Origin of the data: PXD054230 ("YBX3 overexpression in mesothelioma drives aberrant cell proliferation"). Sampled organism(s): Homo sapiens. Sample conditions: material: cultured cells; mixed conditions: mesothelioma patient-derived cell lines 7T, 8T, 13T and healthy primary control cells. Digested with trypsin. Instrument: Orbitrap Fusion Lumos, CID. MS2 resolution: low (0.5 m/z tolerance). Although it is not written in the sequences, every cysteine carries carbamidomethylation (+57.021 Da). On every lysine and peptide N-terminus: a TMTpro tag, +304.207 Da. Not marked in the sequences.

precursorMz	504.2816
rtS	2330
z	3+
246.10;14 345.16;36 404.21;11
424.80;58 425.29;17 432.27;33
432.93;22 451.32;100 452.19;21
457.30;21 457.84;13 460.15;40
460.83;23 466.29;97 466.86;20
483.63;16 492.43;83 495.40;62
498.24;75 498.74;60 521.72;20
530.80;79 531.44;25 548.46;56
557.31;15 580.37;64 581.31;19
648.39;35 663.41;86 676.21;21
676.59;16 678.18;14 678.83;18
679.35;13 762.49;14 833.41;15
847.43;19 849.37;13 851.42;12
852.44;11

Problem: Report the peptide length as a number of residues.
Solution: The peptide is 10 residues long.

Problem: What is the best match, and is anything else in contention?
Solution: AGGTGPGEEK
Confidence: 99%

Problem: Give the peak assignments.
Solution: y5^2 at 432.27; y1 at 451.32; y1 isotope at 452.19; b8-H2O^2 at 457.30; y6^2 at 460.83; b8^2 at 466.29; precursor-H2O^3 at 498.24; b9-H2O^2 at 521.72; b9^2 at 530.80; y2 at 580.37; y2 isotope at 581.31; b5 at 648.39

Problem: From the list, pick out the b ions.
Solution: b5, b8 and b9.

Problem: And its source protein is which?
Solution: Acylamino-acid-releasing enzyme (APEH, P13798), residues 109 to 118.

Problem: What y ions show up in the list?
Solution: y1, y2, y5 and y6.

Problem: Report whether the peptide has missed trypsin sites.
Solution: Missed cleavages: none.